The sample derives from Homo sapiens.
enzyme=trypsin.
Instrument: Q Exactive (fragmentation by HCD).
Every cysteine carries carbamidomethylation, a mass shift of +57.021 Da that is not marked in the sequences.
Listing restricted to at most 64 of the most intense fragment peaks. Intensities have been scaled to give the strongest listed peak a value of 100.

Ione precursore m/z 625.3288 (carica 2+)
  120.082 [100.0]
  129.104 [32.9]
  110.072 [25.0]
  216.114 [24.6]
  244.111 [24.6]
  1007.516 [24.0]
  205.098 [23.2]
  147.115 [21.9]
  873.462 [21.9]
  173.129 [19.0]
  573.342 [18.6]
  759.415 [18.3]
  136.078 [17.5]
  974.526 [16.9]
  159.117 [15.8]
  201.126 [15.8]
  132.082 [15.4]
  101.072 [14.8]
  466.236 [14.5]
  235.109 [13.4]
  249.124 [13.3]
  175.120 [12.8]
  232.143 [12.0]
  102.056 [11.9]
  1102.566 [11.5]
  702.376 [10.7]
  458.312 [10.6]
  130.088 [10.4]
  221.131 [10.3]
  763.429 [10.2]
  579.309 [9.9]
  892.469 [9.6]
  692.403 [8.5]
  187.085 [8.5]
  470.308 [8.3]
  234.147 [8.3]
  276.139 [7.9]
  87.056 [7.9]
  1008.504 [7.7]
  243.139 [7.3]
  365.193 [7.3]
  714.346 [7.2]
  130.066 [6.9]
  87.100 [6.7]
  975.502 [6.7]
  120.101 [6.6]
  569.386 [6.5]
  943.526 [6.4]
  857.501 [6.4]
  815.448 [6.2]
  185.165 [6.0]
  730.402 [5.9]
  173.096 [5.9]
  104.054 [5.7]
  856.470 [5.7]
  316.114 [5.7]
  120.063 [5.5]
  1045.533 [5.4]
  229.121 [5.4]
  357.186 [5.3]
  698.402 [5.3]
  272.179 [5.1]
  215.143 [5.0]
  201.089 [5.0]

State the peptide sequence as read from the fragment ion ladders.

The precursor's neutral mass is 1248.643 Da, given m/z 625.3288 and charge 2+.

y ladder as read from the C-terminus, with water plus a proton (19.018) as the base:
y1 175.120: +156.102 = R
y2 232.143: +57.023 = G
y4 458.312: +226.169 = tentatively L/I + L/I
y5 573.342: +115.030 = D
y6 759.415: +186.073 = W
y7 873.462: +114.047 = N
y8 974.526: +101.064 = T
y ion 1102.566: +128.040 = tentatively Q, or A + G, order unknown
Remaining mass between the last y ion and MH+: 147.08 = F

Reading from the N-terminal end, the b series starts at a proton (1.007):
b2 205.098: +204.091 = tentatively F + G, order unknown
b3 276.139: +71.041 = A

The complement of y 1102.566 lies 57.01 from b 205.098: G

What the steps support is FGATNWD[226.169 Da]GR; they leave the rest open.

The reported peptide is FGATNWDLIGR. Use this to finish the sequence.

The gap of 226.169 is LI, calculated 226.168.
Its calculated mass is 1248.625 Da, and the precursor gives 1248.643.

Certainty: secure, 99%
Peak annotations: {"imm(N)": 87.056, "imm(F)": 120.082, "y1+": 175.120, "b2-H2O+": 187.085, "b2+": 205.098, "y2+": 232.143, "b3+": 276.139, "y4+": 458.312, "y5+": 573.342, "y6+": 759.415, "y7+": 873.462, "y8+": 974.526, "y9+": 1045.533, "y10+": 1102.566}